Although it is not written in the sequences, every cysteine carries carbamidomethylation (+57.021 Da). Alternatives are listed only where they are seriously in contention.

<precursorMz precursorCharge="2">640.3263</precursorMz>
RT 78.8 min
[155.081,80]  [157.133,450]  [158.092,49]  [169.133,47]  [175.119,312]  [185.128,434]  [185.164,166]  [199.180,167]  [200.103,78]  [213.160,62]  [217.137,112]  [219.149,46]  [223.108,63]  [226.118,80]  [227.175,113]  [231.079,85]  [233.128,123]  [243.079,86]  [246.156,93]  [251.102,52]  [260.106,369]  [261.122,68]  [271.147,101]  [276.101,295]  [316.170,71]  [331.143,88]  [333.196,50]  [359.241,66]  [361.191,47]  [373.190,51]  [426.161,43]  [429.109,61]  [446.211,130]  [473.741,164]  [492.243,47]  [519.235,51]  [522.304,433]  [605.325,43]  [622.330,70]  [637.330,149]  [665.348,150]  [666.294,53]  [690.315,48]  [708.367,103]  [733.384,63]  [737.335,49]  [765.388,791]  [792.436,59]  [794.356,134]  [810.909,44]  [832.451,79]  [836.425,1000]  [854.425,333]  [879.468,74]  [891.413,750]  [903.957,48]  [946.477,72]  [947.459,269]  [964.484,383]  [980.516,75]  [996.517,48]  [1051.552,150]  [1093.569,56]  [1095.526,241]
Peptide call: ALMQAGADYLAR
Conf.: secure
Modifications: none
Elemental formula: C55H90N16O17S
Monoisotopic mass: 1278.6391 Da
Organism: Ruegeria pomeroyi
Observed mass: 1278.638 Da
Annotation:
| m/z | ion |
|---|---|
| 836.425 | y8 |
| 765.388 | y7 |
| 157.133 | a2 |
| 185.128 | b2 |
| 522.304 | y4 |
| 964.484 | y9 |
| 260.106 | internal-MQ |
| 175.119 | y1 |
| 947.459 | y9-NH3 |
| 1095.526 | y10 |
| 473.741 | y9-H2O 2+ |
| 637.330 | y5 |
| 708.367 | y6 |
| 246.156 | y2 |
| 331.143 | internal-MQA |
| 200.103 | internal-QA |
| 946.477 | y9-H2O |
| 316.170 | b3 |
| 359.241 | y3 |
| 373.190 | internal-LMQ |
| 158.092 | y1-NH3 |
Probable co-eluting peptide: ILATSGIYLNGR/2 at m/z 639.37, with b2 227.175, y5 622.330, y7 792.436, y8 879.468, y9 980.516, y10 1051.552

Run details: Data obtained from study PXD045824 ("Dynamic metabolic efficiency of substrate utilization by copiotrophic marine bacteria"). Species in the dataset: Alteromonas macleodii and Ruegeria pomeroyi DSS-3. Conditions of this sample: strain: DSS-3; material: cells; medium: glucose + acetate. Digestion: trypsin. The spectra were recorded on Orbitrap Fusion.